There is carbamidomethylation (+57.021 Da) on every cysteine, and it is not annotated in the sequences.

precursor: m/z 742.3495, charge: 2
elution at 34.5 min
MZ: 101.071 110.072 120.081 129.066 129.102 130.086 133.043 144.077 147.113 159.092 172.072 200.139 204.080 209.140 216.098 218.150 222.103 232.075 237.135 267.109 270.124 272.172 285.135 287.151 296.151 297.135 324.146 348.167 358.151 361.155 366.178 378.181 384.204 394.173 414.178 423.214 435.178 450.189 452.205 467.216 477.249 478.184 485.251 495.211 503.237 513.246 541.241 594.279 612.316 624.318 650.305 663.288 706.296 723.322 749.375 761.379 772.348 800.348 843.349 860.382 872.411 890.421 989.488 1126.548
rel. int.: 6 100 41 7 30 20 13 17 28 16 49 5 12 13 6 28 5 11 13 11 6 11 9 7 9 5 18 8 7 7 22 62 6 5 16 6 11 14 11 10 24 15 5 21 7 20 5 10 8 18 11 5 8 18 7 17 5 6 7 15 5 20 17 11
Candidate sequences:
1. (+43.01)-QWHVEHFVCAK | 0.99
Modifications: carbamylation on the N-terminus
Formula: C67H94N20O17S
Theoretical neutral mass: 1482.6827 Da
Mass error: +1.2 ppm
Observed mass: 1482.684 Da
Matched peaks: [(101.071, "Imm-Q"), (110.072, "Imm-H"), (120.081, "Imm-F"), (129.102, "y1-H2O"), (130.086, "y1-NH3"), (133.043, "Imm-C(cam)"), (144.077, "a1"), (147.113, "y1"), (159.092, "Imm-W"), (172.072, "b1"), (200.139, "y2-H2O"), (204.080, "int CA-CO"), (209.140, "int HV-CO"), (218.150, "y2"), (232.075, "int CA"), (237.135, "int HV"), (267.109, "int EH"), (285.135, "int HF"), (296.151, "int WH-CO"), (324.146, "int WH"), (348.167, "int HVE-H2O"), (358.151, "b2"), (361.155, "y3-NH3"), (366.178, "int HVE"), (378.181, "y3"), (384.204, "int HFV"), (414.178, "int EHF"), (423.214, "int WHV"), (467.216, "a3"), (477.249, "y4"), (478.184, "b3-NH3"), (495.211, "b3"), (503.237, "int HVEH"), (513.246, "int VEHF"), (594.279, "b4"), (624.318, "y5"), (706.296, "b5-NH3"), (723.322, "b5"), (761.379, "y6"), (843.349, "b6-NH3"), (860.382, "b6"), (872.411, "y7-H2O"), (890.421, "y7"), (989.488, "y8"), (1126.548, "y9")]

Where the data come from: Sample: Homo sapiens. Conditions of this sample: clinical group: histologically normal; time: adult; material: platelets; extract: basic reversed-phase peptide fractionation; method: basic reversed-phase fractionation, LTQ Orbitrap Velos; fraction: 24. Enzyme used for proteolysis: trypsin. The method of fragmentation was HCD.